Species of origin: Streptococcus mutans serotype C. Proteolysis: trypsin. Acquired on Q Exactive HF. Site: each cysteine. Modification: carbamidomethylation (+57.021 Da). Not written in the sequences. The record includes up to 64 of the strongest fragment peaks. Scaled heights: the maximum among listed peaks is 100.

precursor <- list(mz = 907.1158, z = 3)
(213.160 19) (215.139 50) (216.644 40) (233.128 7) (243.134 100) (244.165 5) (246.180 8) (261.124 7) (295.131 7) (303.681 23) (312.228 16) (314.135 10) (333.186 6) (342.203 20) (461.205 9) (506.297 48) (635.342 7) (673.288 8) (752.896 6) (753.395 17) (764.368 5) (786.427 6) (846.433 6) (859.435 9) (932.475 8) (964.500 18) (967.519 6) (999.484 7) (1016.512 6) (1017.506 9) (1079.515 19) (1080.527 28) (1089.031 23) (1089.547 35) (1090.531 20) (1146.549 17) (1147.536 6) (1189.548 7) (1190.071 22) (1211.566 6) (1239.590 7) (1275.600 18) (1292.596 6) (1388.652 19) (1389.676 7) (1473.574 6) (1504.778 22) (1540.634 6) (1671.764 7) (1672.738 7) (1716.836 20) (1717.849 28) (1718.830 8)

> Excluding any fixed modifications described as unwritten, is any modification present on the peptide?
No, none to report.

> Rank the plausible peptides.
1. LEVSNPSEFPDPTKVDSIEEPYVK	99%

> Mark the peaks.
- b2, 243.134
- a2, 215.139
- y4, 506.297
- y19-NH3²⁺, 1080.527
- y15 M+1, 1717.849
- y19²⁺, 1089.031
- y13, 1504.778
- b3, 342.203
- y15, 1716.836
- y9, 1079.515
- y8, 964.500
- PSE internal, 314.135
- PSEF internal, 461.205
- y2, 246.180
- y16²⁺, 932.475
- PY internal, 261.124
- y5, 635.342
- PY-CO internal, 233.128
- b21-NH3²⁺, 1147.536
- y13²⁺, 752.896
- y6, 764.368

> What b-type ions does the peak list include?
b2 and b3.

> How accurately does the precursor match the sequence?
The calculated m/z comes out at 907.1165, for an error of -0.7 ppm.